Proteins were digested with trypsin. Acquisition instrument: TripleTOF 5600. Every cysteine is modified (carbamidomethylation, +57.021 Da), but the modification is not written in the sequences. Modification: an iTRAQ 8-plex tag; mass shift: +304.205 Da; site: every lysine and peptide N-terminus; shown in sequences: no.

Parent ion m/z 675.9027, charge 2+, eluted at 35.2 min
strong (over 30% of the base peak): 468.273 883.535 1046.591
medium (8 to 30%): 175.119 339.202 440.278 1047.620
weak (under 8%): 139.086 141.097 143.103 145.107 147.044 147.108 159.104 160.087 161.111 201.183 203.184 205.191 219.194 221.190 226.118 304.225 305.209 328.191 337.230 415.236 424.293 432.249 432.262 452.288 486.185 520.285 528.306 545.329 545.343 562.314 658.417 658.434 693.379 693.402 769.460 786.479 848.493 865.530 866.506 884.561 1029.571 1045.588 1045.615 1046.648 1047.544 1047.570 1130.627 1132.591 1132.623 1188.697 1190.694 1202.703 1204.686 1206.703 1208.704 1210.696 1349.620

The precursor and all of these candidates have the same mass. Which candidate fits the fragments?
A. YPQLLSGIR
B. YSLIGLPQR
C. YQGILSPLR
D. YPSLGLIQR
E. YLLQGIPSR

A

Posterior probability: 99%
Annotated peaks:
  175.119 y1
  432.262 y4
  545.343 y5
  658.417 y6
  786.479 y7
  883.535 y8
  468.273 b1
  693.379 b3
  328.191 y3-NH3
  415.236 y4-NH3
  528.306 y5-NH3
  769.460 y7-NH3
  865.530 y8-H2O
  866.506 y8-NH3
  1045.588 b7-H2O
  1046.591 b7-NH3
  440.278 a1
  226.118 int. PQ
  339.202 int. PQL
  452.288 int. PQLL
  305.209 cleaved tag